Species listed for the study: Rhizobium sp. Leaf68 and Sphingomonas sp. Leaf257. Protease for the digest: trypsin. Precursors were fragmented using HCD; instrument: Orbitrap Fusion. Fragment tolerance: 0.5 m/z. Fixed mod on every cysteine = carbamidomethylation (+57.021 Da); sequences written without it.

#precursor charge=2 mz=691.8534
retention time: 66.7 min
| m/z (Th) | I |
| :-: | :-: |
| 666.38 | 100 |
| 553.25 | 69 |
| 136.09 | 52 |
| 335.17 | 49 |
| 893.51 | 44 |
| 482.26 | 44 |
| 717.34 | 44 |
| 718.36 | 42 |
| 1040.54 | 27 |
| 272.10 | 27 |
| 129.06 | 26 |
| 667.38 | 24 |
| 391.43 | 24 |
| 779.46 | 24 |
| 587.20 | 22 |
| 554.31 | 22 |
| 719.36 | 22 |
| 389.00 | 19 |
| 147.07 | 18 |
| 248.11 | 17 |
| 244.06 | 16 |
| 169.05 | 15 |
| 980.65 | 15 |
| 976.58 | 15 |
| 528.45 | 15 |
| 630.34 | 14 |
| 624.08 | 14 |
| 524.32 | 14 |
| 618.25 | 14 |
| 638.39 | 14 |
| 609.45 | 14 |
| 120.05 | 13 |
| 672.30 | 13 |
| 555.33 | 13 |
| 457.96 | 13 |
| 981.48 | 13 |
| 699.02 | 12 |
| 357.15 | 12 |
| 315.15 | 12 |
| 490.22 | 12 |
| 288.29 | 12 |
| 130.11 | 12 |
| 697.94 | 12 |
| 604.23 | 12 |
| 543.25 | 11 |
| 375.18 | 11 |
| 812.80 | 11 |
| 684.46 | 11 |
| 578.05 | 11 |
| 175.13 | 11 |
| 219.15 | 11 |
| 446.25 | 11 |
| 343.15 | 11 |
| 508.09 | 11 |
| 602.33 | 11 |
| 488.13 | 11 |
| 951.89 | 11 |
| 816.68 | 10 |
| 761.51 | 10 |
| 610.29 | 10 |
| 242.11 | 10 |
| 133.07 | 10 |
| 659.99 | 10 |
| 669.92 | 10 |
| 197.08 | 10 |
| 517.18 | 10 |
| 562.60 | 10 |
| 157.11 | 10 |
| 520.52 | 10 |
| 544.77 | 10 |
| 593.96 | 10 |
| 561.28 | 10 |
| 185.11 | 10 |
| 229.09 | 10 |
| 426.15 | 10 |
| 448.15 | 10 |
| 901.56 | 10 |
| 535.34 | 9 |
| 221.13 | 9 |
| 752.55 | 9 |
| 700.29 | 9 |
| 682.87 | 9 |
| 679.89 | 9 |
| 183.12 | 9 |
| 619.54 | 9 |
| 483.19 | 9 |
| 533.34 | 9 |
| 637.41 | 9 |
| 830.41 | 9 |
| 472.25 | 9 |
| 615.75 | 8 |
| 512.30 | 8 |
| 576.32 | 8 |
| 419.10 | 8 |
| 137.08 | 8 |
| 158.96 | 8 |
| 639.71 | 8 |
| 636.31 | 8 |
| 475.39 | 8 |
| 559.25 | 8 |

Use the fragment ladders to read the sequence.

At charge 2+, a precursor m/z of 691.8534 gives a neutral mass of 1381.692 Da.

The y-ion series, read from the C-terminus, with a start of 19.018 (water plus a proton):
y1 147.07: +128.05 = K/Q
y2 248.11: +101.04 = T
y3 335.17: +87.06 = S
y4 482.26: +147.09 = F
y5 553.25: +70.99 = A
y6 666.38: +113.13 = L/I
y7 779.46: +113.08 = L/I
y8 893.51: +114.05 = N
y9 1040.54: +147.03 = perhaps F, or M(+15.99)
What is left from the last y ion to MH+: 342.16 = a gap that may be R + W (this step gives no order)

b ladder (N-terminus first), start = proton (1.007):
b ion 157.11: +156.10 = a gap that may be R, or G + V (this step gives no order)
b ion 272.10: +114.99 = D
b ion 343.15: +71.05 = A
b ion 490.22: +147.07 = perhaps F, or M(+15.99)
b ion 604.23: +114.01 = N
b ion 717.34: +113.11 = L/I
b ion 830.41: +113.07 = L/I

Result: <gap 156.10>DA<gap 147.07>NLLAFST(K/Q), incomplete where a mass is shown. Leu and Ile weigh the same, so both are written L.

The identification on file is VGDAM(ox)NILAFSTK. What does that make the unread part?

156.10 = VG (calculated 156.090)
147.07 = M(ox) (calculated 147.035)
The whole peptide comes to 1381.691 Da, against 1381.692 measured.

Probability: 0.99
Annotated peaks: [(120.05, "imm(F)"), (129.06, "a2 or y1-18"), (147.07, "y1"), (157.11, "b2"), (244.06, "a3"), (248.11, "y2"), (272.10, "b3"), (315.15, "a4"), (335.17, "y3"), (343.15, "b4"), (472.25, "b5-18"), (482.26, "y4"), (483.19, "y4 isotope"), (490.22, "b5"), (553.25, "y5"), (554.31, "y5 isotope"), (587.20, "b6-17"), (604.23, "b6"), (666.38, "y6"), (667.38, "y6 isotope"), (682.87, "prec-18^2+"), (700.29, "b7-17"), (717.34, "b7"), (779.46, "y7"), (830.41, "b8"), (893.51, "y8"), (1040.54, "y9")]